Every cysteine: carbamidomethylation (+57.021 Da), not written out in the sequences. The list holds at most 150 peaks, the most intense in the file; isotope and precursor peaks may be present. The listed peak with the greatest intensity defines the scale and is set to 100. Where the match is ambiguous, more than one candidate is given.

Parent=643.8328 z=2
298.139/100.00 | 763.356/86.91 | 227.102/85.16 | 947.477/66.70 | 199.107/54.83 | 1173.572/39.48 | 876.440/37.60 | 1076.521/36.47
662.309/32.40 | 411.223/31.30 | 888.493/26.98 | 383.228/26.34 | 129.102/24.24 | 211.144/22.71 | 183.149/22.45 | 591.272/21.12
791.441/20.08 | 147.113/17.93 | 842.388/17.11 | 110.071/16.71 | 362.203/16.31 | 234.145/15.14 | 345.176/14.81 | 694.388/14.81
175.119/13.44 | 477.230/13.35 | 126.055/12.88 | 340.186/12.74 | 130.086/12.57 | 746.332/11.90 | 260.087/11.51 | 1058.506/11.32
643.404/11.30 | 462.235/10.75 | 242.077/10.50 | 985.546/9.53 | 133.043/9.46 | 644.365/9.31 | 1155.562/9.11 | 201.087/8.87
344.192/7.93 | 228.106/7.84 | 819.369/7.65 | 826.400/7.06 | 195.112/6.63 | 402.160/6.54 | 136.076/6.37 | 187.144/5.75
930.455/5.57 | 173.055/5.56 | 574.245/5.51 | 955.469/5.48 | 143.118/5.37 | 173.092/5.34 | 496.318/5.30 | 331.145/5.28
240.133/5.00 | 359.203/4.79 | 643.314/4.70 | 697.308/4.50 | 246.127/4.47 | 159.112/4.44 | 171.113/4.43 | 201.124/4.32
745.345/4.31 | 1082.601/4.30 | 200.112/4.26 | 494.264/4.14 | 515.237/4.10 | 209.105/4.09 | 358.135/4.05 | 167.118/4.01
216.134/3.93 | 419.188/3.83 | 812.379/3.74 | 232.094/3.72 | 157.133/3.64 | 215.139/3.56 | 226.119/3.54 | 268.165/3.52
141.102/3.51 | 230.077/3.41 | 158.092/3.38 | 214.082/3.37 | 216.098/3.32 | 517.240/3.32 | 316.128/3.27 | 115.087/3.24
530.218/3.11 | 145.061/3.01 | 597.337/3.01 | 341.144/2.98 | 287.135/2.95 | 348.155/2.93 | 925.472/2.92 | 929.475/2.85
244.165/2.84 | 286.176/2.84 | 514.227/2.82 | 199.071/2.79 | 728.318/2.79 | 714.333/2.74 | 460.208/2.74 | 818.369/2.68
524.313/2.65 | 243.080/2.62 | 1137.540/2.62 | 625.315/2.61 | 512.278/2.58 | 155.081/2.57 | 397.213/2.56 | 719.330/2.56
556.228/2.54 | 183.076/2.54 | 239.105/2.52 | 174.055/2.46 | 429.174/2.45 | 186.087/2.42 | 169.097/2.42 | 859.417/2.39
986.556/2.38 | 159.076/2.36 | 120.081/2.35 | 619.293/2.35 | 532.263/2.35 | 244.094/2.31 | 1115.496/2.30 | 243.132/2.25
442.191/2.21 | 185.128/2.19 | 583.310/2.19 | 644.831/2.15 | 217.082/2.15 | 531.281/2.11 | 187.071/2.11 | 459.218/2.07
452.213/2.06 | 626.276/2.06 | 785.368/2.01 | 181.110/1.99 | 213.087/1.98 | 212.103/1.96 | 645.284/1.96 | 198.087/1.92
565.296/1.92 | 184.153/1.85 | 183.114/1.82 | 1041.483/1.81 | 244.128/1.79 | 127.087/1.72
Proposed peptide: IPEAITANDQSK, almost certain, 99%
Modified residues: none
Chemical formula: C54H91N15O21
Explained intensity: 68%
Bonds covered: 11 of 11
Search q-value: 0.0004
Ion assignments: 129.102 y1-H2O+ | 130.086 y1-NH3+ | 147.113 y1+ | 155.081 internal TA-H2O | 157.133 internal AI-CO | 158.092 internal AN-CO | 173.092 internal TA | 183.076 internal EA-H2O | 183.149 a2+ | 184.153 a2+ iso1 | 185.128 internal AI | 186.087 internal AN | 187.144 internal IT-CO | 198.087 internal QS-H2O | 199.107 internal PE-CO | 200.112 internal PE-CO iso1 | 201.087 internal EA | 211.144 b2+ | 215.139 internal IT | 216.098 internal QS | 216.134 y2-H2O+ | 227.102 internal PE | 228.106 internal PE iso1 | 230.077 internal ND | 234.145 y2+ | 244.094 internal DQ | 268.165 internal AIT-H2O | 286.176 internal AIT | 287.135 internal TAN | 298.139 internal PEA | 340.186 b3+ | 344.192 y3-H2O+ | 345.176 y3-NH3+ | 358.135 internal NDQ | 362.203 y3+ | 383.228 a4+ | 402.160 internal TAND | 411.223 b4+ | 429.174 internal ANDQ | 459.218 y4-H2O+ | 477.230 y4+ | 574.245 y5-NH3+ | 583.310 internal PEAITA | 591.272 y5+ | 662.309 y6+ | 745.345 y7-H2O+ | 746.332 y7-NH3+ | 763.356 y7+ | 859.417 y8-NH3+ | 876.440 y8+ | 929.475 y9-H2O+ | 930.455 y9-NH3+ | 947.477 y9+ | 1058.506 y10-H2O+ | 1076.521 y10+ | 1155.562 y11-H2O+ | 1173.572 y11+

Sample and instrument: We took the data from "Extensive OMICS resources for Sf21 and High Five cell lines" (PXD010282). Organisms in this study: Spodoptera frugiperda and Trichoplusia ni. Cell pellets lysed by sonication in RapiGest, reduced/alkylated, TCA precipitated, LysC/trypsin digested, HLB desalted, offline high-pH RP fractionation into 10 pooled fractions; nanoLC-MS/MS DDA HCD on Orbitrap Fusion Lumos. Sample conditions: strain: Sf21; material: cells; extract: tryptic peptides, high pH reversed-phase prefractionated; method: MaxQuant Andromeda peak list, HCD FTMS. The digesting enzyme was trypsin. Fragment peaks have been charge-reduced to 1+ wherever their charge could be determined.